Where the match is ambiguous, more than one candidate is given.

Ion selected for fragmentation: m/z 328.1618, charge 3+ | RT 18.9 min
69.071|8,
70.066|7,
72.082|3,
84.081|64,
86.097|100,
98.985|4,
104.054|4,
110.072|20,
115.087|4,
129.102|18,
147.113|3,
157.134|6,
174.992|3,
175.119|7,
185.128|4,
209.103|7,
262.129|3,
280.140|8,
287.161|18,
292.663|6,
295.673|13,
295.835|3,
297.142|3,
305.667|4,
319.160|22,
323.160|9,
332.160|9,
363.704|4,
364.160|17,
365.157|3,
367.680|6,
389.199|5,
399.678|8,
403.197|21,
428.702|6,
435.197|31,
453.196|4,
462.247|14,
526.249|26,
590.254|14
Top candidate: IAAHHMM(ox)R
Posterior probability: 55%
Close rivals: IAAHHM(ox)MR, probability 45%
Source protein: CCR4-NOT transcription complex subunit 1 (CNOT1, A5YKK6)
Taxon: Homo sapiens
Labelled peaks (best match):
86.10	imm L/I
435.20	y7++
403.20	y7-CH4SO++
110.07	imm H
364.16	y5++
590.25	y4+
332.16	y5-CH4SO++
399.68	y6++
280.14	int. AAH
209.10	int. AH
175.12	y1+
157.13	a2+
367.68	y6-CH4SO++
389.20	y3-CH4SO+
185.13	b2+
104.05	imm M
453.20	y3+

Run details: The sample is from Homo sapiens. Sample details: material: glioblastoma cell line cells. The data were collected using HCD fragmentation.